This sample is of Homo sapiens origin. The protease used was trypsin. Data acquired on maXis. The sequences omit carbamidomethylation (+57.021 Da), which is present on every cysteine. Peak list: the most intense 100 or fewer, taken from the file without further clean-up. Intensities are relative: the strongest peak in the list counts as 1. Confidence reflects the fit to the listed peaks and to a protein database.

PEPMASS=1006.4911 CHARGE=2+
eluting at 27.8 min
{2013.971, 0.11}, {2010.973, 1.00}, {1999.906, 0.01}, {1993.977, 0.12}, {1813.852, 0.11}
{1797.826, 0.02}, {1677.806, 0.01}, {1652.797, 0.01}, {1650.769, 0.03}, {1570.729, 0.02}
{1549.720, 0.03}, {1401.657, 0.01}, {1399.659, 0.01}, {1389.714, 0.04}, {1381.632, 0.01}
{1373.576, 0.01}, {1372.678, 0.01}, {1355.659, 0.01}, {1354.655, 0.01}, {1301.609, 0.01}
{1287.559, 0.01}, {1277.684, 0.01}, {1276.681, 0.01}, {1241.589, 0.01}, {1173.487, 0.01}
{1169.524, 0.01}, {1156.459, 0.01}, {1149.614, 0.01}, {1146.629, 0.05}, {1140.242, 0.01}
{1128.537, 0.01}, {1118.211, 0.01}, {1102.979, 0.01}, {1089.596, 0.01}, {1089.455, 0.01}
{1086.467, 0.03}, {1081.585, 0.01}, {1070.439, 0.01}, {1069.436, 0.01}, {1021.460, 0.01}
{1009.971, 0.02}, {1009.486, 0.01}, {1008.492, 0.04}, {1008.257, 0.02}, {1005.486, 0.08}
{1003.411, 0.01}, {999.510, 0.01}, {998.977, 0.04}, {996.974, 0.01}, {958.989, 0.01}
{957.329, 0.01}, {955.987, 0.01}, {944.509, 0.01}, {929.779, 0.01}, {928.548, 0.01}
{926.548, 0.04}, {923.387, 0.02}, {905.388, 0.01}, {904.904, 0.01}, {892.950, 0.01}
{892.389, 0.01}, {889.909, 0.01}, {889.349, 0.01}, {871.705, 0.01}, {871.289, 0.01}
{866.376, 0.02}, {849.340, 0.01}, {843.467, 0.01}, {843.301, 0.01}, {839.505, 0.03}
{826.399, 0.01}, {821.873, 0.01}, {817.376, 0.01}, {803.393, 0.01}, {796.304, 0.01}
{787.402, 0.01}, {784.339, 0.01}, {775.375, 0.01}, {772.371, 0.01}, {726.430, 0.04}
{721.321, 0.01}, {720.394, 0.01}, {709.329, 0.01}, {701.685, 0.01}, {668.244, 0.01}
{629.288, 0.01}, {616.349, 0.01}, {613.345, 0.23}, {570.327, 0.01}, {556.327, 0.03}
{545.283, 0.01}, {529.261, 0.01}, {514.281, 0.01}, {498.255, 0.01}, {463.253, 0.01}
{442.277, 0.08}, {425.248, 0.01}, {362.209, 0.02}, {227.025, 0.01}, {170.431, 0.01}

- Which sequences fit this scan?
  VVYTCNEGYSLIGNPVAR - 90%

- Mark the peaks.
  y6 (613.345), y16 (1813.852), y4 (442.277), y11 (1146.629), y9 (926.548), y7 (726.430), y13 (1389.714), y15 (1650.769), b9 (1086.467), y5 (556.327), y8 (839.505), y14 (1549.720), b7 (866.376), b8 (923.387), b3 (362.209), b14 (1570.729), y14²⁺ (775.375), b12-H2O (1381.632), b12 (1399.659), b9-NH3 (1069.436), b10 (1173.487), y4-NH3 (425.248), y15-NH3²⁺ (817.376), b10-NH3 (1156.459), y10 (1089.596), y13-NH3 (1372.678), b7-NH3 (849.340), b4 (463.253), b9-NH3 13C (1070.439), b8-H2O (905.388)

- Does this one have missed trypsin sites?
  Zero missed sites.

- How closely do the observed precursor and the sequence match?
  theoretical_mz=1006.4989; error=-7.8 ppm.

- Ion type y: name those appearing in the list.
  y4, y5, y6, y7, y8, y9, y10, y11, y13, y14, y15 and y16.

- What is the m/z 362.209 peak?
  The ion b3 gives the peak at m/z 362.209; it corresponds to the first 3 residues (VVY), charge 1+.